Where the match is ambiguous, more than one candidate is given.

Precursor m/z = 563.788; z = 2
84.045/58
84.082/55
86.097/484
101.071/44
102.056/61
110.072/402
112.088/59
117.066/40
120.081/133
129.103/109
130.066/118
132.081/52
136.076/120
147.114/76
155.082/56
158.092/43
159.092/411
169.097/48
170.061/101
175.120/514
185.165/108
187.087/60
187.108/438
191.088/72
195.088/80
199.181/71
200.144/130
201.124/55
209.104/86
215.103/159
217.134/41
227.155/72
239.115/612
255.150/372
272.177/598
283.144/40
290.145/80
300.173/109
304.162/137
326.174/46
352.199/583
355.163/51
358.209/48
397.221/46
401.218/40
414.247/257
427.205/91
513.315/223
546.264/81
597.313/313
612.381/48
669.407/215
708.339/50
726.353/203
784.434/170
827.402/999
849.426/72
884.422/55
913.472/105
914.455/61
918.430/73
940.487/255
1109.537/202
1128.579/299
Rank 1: WLTEGLHDR
ID confidence: 0.99
Mods: none; Molecular formula: C50H75N15O15; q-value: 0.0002; Taxon: Streptomyces rimosus
Peak assignments: 175.12 is y1 +R | 290.15 is y2 +D | 427.21 is y3 +H | 597.31 is y5 +GL | 726.35 is y6 +E | 827.40 is y7 +T | 940.49 is y8 +L | 300.17 is b2 +WL | 401.22 is b3 +T | 158.09 is y1-NH3 | 708.34 is y6-H2O | 355.16 is y6-NH3²⁺ | 272.18 is a2 | 84.05 is Imm-E-H2O | 86.10 is Imm-L/I | 102.06 is Imm-E | 110.07 is Imm-H | 112.09 is Imm-R-NH3 | 159.09 is Imm-W

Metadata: The sample under study is from Streptomyces rimosus subsp. rimosus. Experimental condition: material: cells. The digesting enzyme was trypsin. Spectra were acquired on Q Exactive HF. Fragments with a clear isotope pattern were recalculated as singly charged ions.